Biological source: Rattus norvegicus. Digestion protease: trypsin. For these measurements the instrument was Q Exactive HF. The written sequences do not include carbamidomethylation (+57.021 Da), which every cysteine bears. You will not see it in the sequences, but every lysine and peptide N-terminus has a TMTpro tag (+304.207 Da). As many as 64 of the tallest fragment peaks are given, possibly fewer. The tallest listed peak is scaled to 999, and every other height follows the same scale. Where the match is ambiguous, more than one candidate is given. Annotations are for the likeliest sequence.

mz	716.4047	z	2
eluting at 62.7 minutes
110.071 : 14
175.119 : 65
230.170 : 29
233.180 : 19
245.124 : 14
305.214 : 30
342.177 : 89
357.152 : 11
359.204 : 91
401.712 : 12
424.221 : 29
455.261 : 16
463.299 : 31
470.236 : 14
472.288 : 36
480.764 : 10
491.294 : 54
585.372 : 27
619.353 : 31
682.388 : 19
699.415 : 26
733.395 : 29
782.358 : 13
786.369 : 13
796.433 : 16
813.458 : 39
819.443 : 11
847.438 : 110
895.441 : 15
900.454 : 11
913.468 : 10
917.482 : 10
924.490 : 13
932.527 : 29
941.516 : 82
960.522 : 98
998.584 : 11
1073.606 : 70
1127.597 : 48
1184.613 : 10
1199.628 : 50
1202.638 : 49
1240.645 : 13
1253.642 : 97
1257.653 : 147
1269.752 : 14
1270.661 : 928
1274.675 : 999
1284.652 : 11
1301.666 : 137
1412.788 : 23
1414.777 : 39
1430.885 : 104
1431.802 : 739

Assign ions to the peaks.
y1 (175.12), y3 (359.20), y4 (472.29), y5 (585.37), y6 (699.42), y7 (813.46), y8 (941.52), b1 (491.29), b2 (619.35), b3 (733.40), b4 (847.44), b5 (960.52), b6 (1073.61), y2-NH3 (245.12), y3-NH3 (342.18), y4-NH3 (455.26), y6-NH3 (682.39), y7-NH3 (796.43), y8-NH3 (924.49), a1 (463.30), a4 (819.44), a5 (932.53), parent (1431.80), QNN internal (357.15), QNNL internal (470.24), whole tag (305.21)

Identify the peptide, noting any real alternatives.
WQNNLLPSR, 99%

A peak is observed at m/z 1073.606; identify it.
That's b6 at m/z 1073.606, in other words the first 6 residues (WQNNLL), charge 1+.

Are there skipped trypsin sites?
No missed sites.